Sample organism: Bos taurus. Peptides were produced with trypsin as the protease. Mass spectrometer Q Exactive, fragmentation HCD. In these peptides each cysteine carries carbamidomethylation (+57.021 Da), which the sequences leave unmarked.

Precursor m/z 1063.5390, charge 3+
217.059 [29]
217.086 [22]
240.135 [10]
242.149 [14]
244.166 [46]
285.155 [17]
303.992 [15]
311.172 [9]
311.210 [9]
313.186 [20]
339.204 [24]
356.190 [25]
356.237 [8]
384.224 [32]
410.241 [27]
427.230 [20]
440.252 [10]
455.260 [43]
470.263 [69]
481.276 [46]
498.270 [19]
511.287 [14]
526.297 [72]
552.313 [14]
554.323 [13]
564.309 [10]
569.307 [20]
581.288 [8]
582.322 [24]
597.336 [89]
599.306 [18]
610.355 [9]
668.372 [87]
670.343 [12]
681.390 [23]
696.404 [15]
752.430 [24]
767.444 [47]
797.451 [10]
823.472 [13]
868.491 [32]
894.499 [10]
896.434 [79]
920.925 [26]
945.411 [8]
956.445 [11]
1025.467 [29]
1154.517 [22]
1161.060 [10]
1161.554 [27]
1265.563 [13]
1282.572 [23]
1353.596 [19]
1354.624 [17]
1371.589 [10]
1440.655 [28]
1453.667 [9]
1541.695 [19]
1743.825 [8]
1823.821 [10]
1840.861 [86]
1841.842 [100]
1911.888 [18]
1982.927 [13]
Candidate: AVAAAAAAAVTPAAVAAPTTTSAQEEPEAEPEPK
Probability correct: 99%
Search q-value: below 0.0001 | Organism: Bos taurus | Order taken from the database: A1-A3, P12-V15, P27-E28, P31-E32, P33-K34
Marked peaks:
597.34	b8
668.37	b9
1840.86	y17
896.43	y8
526.30	b7
470.26	y4
767.44	b10
481.28	int(PAAVAA)
244.17	y2
455.26	b6
384.22	b5
868.49	b11
1025.47	y9
1440.66	y13
1161.55	y23^2+ isotope
410.24	int(PAAVA)
920.93	y17^2+
339.20	int(PAAV)
1282.57	y11
1154.52	y10
313.19	b4
1353.60	y12
1541.70	y14
1911.89	y18
599.31	y5
285.16	int(AAAA)
242.15	b3
1265.56	y11-NH3
1982.93	y19
670.34	y6
956.45	y18^2+
240.14	int(PAA)
1161.06	y23^2+
1823.82	y17-NH3
581.29	y5-H2O
1743.83	y16